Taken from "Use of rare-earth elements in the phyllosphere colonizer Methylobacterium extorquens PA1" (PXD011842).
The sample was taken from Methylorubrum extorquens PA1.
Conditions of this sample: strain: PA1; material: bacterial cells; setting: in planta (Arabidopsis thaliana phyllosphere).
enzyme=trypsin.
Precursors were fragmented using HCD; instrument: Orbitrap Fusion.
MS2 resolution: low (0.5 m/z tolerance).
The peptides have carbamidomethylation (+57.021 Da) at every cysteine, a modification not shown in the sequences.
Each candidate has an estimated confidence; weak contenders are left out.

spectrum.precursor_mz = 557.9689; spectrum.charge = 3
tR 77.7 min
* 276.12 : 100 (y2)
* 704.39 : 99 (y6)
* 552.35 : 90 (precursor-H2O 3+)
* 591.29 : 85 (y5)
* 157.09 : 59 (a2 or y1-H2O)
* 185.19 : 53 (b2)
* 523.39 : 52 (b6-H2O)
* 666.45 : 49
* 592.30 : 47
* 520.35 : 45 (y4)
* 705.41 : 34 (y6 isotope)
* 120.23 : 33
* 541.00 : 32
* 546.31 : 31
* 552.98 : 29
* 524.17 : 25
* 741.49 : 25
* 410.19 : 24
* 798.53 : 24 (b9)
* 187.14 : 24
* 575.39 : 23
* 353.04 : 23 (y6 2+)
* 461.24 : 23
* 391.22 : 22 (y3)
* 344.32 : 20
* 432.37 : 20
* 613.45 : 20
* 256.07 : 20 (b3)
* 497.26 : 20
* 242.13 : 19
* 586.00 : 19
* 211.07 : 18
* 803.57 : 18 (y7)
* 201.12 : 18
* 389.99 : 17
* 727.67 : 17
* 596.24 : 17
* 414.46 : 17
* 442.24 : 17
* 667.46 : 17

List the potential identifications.
* ALATLAAADAVLAEDTR, secure, 99%

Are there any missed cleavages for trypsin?
None were missed.

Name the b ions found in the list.
b2, b3 and b9.

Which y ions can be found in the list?
y2, y3, y4, y5, y6 and y7.

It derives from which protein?
Ribosomal RNA small subunit methyltransferase I (rsmI, A0AAX3WIT0), residues 52 to 68; number of other genes with the same peptide: 1.